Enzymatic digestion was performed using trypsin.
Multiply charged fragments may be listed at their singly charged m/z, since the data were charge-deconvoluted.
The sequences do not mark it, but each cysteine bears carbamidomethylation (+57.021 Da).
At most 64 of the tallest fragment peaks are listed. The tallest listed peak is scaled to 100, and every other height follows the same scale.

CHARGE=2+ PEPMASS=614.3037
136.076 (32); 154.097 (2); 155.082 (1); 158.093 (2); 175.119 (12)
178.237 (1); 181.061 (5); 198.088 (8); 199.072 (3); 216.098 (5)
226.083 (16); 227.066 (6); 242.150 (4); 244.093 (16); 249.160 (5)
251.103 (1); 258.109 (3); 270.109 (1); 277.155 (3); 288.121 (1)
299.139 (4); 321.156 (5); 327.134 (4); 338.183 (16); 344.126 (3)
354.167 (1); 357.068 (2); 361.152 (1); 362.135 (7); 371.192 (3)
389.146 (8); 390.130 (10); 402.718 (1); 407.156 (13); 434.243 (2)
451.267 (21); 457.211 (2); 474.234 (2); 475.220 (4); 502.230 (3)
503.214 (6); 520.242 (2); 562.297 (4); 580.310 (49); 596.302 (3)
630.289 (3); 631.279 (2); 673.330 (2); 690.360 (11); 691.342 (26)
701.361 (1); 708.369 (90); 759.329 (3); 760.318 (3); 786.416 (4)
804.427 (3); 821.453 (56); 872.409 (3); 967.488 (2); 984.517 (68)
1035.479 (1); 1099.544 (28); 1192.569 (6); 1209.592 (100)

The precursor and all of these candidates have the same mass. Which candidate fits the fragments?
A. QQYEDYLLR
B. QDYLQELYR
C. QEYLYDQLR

Option B. Ion matches (b and y): 2 for A, 11 for B and 3 for C.

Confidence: very high, 99%
Peak assignments:
y1	175.12
y2	338.18
y3	451.27
y4	580.31
y5	708.37
y6	821.45
y7	984.52
y8	1099.54
b2	244.09
b3	407.16
b4	520.24
y1-NH3	158.09
y2-NH3	321.16
y3-NH3	434.24
y4-H2O	562.30
y5-H2O	690.36
y5-NH3	691.34
y6-NH3	804.43
y6-NH3 2+	402.72
y7-NH3	967.49
b2-H2O	226.08
b2-NH3	227.07
b3-H2O	389.15
b3-NH3	390.13
b4-H2O	502.23
b4-NH3	503.21
b5-H2O	630.29
b5-NH3	631.28
b6-H2O	759.33
b6-NH3	760.32
b7-H2O	872.41
b8-H2O	1035.48
a2	216.10
LQ internal	242.15
YL-CO internal	249.16
QE internal	258.11
YL internal	277.16
LQE internal	371.19
imm(Y)	136.08